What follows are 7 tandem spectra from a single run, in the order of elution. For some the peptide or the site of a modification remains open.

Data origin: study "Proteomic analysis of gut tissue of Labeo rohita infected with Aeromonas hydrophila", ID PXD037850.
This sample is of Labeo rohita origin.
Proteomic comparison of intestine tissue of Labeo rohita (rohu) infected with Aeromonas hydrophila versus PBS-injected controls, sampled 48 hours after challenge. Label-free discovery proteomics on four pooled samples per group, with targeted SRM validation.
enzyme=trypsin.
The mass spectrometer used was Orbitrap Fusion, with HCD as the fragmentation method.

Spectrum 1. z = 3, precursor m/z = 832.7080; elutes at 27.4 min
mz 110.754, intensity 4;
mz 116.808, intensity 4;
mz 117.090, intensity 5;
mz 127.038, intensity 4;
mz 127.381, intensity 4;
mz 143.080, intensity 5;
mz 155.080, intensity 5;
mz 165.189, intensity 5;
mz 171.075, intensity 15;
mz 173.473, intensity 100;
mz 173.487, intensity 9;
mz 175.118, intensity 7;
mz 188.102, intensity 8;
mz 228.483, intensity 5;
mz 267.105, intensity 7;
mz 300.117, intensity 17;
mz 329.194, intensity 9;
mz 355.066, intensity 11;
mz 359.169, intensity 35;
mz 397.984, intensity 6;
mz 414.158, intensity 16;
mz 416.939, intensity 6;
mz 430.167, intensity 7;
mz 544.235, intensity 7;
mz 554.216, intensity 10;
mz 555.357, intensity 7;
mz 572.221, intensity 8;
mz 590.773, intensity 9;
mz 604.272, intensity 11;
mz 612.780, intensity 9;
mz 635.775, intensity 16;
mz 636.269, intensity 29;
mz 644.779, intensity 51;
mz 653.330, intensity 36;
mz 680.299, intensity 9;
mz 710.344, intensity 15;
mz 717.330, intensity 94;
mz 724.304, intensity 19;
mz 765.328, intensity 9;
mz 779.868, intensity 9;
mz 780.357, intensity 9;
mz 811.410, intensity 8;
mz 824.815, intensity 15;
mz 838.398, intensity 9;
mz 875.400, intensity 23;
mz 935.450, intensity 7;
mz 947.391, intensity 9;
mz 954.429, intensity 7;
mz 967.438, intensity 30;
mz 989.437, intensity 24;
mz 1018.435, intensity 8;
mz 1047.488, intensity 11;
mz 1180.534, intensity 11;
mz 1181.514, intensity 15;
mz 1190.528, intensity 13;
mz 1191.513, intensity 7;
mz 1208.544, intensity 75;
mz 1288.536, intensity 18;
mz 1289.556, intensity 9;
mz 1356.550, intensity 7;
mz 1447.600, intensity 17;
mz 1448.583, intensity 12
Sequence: GDTGPAGPKGEP[+15.9949]GAP[+15.9949]GENGTP[+15.9949]GAM[+15.9949]GPR [35%]; or anything else [65%]
Neutral mass: 2495.102 Da
Assigned peaks: P[+15.9949]G-28 internal (143.080), GP internal (155.080), P[+15.9949]G internal (171.075), y1 (175.118), GEP[+15.9949] internal (300.117), y3 (329.194), y7^2 (359.169), P[+15.9949]GEN internal (414.158), y6 (604.272), y13-64^2 (612.780), y13-18^2 (635.775), y13-17^2 (636.269), y13^2 (644.779), y7-64 (653.330), y14^2 (680.299), y7 (717.330), y16^2 (765.328), b10 (838.398), y9 (875.400), b11 (967.438), y10 (989.437), b14-18 (1190.528), b14-17 (1191.513), b14 (1208.544), y13 (1288.536)

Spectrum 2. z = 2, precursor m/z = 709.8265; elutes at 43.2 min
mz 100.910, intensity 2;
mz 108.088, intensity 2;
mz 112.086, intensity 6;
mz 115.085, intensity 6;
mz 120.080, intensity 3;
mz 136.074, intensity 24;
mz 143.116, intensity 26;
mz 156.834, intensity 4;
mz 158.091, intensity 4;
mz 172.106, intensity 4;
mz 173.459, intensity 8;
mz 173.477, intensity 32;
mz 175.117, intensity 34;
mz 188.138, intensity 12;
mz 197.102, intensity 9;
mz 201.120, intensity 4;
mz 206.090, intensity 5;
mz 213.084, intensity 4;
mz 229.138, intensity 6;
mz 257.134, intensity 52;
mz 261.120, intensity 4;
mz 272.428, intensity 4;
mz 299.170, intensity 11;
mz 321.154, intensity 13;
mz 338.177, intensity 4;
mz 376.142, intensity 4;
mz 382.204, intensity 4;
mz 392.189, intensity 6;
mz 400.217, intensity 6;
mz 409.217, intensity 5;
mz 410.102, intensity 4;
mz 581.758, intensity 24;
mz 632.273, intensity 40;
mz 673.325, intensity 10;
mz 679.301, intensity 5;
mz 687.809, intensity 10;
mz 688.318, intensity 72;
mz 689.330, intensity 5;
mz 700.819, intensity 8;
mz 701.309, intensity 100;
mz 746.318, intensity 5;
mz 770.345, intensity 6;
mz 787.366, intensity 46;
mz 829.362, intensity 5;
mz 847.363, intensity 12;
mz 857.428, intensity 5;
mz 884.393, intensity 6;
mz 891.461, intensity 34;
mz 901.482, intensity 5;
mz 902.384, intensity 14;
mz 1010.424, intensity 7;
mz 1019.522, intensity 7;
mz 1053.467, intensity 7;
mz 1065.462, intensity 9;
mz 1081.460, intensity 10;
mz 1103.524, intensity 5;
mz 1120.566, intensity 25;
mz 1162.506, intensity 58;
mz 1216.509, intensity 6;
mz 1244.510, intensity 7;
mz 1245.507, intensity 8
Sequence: [+43.0058]-GRPYDNTYAYR [85%]; or anything else [15%]
Chemical formula: C62H87N19O20 | Monoisotopic mass: 1417.6375 Da | Precursor mass error: +0.7 ppm | From protein: Tryptophan 2,3-dioxygenase (TDO2, A0A498NRY6) | Neutral mass: 1417.638 Da | Order not fixed by the main ion series: G1-R2, Y4-D5
Assigned peaks: immonium R-17 (112.086), immonium Y (136.074), y1-17 (158.091), y1 (175.117), a2 (229.138), b2 (257.134), PY internal (261.120), y2-17 (321.154), y2 (338.177), y3-17 (392.189), y3 (409.217), y9^2 (581.758), b5 (632.273), y5 (673.325), p-18^2 (700.819), p-17^2 (701.309), b6 (746.318), y6-17 (770.345), y6 (787.366), b7 (847.363), b8 (1010.424), a9 (1053.467), y8 (1065.462), b9 (1081.460), y9 (1162.506)

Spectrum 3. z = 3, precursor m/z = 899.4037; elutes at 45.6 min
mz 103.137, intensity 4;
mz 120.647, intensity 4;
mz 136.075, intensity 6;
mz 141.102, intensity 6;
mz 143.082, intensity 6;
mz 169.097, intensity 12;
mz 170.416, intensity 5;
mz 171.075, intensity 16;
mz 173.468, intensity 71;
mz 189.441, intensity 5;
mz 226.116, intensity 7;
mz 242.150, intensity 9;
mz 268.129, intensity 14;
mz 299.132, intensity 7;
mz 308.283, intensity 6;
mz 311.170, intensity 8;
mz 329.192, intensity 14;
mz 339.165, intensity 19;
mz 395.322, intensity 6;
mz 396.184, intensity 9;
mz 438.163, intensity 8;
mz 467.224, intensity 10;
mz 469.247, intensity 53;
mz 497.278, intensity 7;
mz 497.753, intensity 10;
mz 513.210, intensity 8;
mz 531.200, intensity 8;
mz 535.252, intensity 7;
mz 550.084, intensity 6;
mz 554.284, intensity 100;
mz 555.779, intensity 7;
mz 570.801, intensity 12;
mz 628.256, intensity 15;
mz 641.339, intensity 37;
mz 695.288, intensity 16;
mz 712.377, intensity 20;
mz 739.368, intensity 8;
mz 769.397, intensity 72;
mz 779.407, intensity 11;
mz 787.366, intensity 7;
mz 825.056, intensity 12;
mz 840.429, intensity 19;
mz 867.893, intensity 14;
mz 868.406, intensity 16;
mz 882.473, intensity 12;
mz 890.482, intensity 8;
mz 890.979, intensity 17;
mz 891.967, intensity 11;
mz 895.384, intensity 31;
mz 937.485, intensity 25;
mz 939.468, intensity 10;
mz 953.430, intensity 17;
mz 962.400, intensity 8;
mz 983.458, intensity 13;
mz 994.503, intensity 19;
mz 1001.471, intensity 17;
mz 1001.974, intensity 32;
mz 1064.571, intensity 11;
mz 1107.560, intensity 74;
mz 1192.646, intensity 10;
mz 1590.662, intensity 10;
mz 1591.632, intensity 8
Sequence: GFTGM[+15.9949]QGPP[+15.9949]GPP[+15.9949]GSSGEP[+15.9949]GPAGASGPAGPR [35%]; or anything else [65%]
Neutral mass: 2695.189 Da
Assigned peaks: PA-28 internal (141.102), P[+15.9949]G-28 internal (143.082), PA internal (169.097), P[+15.9949]G internal (171.075), GPP[+15.9949] internal (268.129), y3 (329.192), P[+15.9949]GPA internal (339.165), P[+15.9949]GPAGA internal (467.224), y11^2 (469.247), y5 (497.278), y12^2 (497.753), PP[+15.9949]GPP[+15.9949]G internal (535.252), y13^2 (554.284), y7 (641.339), b7 (695.288), y8 (712.377), y9 (769.397), y10 (840.429), y20^2 (867.893), y11 (937.485), b10 (962.400), y12 (994.503), y23^2 (1001.471), y23^2 13C (1001.974), y13 (1107.560)

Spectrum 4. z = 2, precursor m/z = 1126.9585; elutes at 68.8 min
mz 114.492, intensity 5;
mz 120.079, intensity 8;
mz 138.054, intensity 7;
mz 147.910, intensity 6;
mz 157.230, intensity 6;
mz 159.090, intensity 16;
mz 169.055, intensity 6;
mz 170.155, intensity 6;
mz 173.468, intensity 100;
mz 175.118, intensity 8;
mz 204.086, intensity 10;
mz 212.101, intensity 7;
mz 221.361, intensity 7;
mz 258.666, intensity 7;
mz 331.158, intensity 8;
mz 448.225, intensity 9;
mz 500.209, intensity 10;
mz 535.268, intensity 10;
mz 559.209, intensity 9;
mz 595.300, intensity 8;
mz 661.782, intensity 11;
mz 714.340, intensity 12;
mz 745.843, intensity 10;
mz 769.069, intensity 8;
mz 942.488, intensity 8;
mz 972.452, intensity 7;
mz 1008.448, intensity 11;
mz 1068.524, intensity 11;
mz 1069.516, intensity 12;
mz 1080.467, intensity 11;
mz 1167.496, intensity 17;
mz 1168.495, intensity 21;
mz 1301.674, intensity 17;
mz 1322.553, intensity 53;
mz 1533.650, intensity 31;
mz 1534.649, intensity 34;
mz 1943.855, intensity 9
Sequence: AGDWEC[+57.0215]PNPGC[+57.0215]GNQNFSWR at M+1 [90%]
Chemical formula: C95H130N30O31S2 | Monoisotopic mass: 2250.8960 Da | Neutral mass: 2251.902 Da (M+1 peak) | Order not fixed by the main ion series: A1-E5, P7-N8, P9-G10, G12-N15, S17-W18
Assigned peaks: immonium F (120.079), immonium W (159.090), y1 (175.118), y3 (448.225), b5 (559.209), y4 (595.300), y11^2 (661.782), y8 (1008.448), y9 (1168.495), y11 (1322.553), y13 (1533.650), y13 13C (1534.649)

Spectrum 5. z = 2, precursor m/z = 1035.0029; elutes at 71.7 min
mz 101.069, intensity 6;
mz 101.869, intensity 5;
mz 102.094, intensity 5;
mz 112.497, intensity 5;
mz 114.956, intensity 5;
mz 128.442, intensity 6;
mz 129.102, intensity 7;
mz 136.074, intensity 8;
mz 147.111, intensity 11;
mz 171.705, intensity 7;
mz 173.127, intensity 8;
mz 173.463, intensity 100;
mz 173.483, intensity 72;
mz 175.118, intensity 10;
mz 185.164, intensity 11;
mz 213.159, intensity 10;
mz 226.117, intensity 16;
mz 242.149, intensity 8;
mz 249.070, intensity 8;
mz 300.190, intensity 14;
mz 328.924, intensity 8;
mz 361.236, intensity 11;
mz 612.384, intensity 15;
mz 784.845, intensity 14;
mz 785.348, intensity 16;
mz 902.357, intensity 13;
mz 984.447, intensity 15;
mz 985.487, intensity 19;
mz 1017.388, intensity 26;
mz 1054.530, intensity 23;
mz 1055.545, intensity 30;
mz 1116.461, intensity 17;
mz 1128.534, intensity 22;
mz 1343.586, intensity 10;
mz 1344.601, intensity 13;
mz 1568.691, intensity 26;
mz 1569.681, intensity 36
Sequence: LVSLSPQNLVDC[+57.0215]SSSYGNK at M+1 [85%]; or anything else [15%]
Chemical formula: C87H142N24O32S | Monoisotopic mass: 2066.9943 Da | Neutral mass: 2067.991 Da (M+1 peak) | Order not fixed by the main ion series: L1-V2, L4-S5, P6-Q7, N8-L9, C12-N18
Assigned peaks: immonium Q (101.069), y1-18 (129.102), immonium Y (136.074), y1 (147.111), a2 (185.164), b2 (213.159), b3 (300.190), y14^2 (784.845), y14^2 13C (785.348), y8 (902.357), y9 (1017.388), y10 (1116.461), y12 (1343.586), y12 13C (1344.601), y14 (1568.691), y14 13C (1569.681)

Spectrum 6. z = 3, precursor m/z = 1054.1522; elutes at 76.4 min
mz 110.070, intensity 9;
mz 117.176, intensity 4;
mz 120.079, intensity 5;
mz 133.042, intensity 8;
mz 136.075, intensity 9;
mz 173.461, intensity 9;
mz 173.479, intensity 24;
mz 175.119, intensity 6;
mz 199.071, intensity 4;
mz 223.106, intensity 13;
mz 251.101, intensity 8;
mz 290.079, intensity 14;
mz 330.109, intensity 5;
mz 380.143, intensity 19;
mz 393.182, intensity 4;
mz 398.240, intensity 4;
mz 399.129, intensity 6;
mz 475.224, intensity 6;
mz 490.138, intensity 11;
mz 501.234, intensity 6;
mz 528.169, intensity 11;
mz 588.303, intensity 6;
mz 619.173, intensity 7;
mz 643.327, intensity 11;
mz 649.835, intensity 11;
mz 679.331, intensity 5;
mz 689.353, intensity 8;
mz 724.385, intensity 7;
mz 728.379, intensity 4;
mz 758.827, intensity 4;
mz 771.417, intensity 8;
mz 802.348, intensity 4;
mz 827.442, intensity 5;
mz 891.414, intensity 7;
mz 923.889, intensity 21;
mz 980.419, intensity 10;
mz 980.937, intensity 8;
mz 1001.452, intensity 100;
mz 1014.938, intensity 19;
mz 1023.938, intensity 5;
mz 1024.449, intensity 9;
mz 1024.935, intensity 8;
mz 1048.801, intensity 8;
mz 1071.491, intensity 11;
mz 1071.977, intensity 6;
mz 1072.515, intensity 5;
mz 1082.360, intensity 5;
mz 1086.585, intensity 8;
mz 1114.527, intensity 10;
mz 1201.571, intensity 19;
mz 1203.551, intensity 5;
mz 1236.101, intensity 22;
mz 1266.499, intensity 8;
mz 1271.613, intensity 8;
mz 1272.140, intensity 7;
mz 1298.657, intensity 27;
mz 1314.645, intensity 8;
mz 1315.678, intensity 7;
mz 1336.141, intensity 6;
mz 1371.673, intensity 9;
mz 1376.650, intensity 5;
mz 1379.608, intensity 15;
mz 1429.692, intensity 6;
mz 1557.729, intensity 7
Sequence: C[+39.9949]SVC[+57.0215]EAPSHAIAIHSQDLSIPTC[+57.0215]PQGWR [70%]; or anything else [30%]
Neutral mass: 3159.435 Da
Assigned peaks: immonium H (110.070), immonium C(cam) (133.042), y1 (175.119), C[+57.0215]E internal (290.079), b3 (330.109), APSH internal (393.182), b4 (490.138), y8^2 (501.234), b5 (619.173), y5 (643.327), b14^2 (758.827), b15^2 (802.348), y15^2 (891.414), b17^2 (923.889), b18^2 (980.419), y8 (1001.452), b19-18^2 (1014.938), b19^2 (1023.938), b19^2 13C (1024.449), b20-18^2 (1071.491), b20-17^2 (1071.977), y9 (1114.527), y10 (1201.571), y22^2 (1236.101), b12 (1266.499), y23^2 (1271.613), y11 (1314.645), y24^2 (1336.141), b13 (1379.608), y12 (1429.692), y13 (1557.729)

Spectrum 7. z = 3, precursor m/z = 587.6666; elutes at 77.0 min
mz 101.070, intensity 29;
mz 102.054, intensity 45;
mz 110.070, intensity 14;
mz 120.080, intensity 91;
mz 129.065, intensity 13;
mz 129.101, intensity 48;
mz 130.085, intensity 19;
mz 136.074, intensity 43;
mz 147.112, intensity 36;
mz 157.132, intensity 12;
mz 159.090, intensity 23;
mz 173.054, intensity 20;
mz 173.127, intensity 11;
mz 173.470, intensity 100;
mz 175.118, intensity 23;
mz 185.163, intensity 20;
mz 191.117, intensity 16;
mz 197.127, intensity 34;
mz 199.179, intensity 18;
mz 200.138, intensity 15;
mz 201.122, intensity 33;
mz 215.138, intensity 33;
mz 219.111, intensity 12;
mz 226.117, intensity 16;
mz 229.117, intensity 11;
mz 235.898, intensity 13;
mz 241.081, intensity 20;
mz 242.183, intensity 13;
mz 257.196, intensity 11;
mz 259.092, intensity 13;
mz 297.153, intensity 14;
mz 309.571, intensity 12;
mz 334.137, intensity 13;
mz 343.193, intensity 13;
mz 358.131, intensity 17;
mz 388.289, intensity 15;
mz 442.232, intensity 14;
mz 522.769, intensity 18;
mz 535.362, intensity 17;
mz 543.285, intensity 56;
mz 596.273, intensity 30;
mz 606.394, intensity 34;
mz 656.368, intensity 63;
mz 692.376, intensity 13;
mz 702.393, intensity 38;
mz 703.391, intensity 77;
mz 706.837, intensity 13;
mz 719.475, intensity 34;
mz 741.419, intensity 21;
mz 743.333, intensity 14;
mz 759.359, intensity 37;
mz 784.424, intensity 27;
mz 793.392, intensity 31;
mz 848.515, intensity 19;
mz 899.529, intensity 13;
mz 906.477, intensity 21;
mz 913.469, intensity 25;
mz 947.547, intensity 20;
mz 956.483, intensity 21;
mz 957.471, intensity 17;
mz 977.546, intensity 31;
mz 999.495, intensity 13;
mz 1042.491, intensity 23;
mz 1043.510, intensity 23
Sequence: [+43.0058]-RIETLQEEIAFLKK [85%]; or anything else [15%]
Chemical formula: C79H133N21O24 | Monoisotopic mass: 1759.9832 Da | Precursor mass error: -3.0 ppm | Neutral mass: 1759.978 Da | Order not fixed by the main ion series: R1-T4, L12-K13
Assigned peaks: immonium Q (101.070), immonium E (102.054), immonium F (120.080), y1-18 (129.101), y1-17 (130.085), y1 (147.112), y2-18 (257.196), TLQ internal (343.193), y3 (388.289), y4 (535.362), b4 (543.285), y5 (606.394), b5 (656.368), y6 (719.475), b6 (784.424), y7 (848.515), b7 (913.469)